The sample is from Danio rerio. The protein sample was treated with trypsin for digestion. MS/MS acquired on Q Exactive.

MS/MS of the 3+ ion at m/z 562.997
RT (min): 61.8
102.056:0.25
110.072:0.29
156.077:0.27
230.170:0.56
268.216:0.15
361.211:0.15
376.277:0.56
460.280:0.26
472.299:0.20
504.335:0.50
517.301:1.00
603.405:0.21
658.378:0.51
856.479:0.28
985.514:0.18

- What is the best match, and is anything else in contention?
  (tmt)-MVGPIEEVVQK(tmt), secure

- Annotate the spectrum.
  517.30: b(3); 230.17: cleaved tag; 376.28: y(1); 504.34: y(2); 856.48: b(6); 460.28: b(2); 102.06: Imm-E; 603.41: y(3); 361.21: b(1)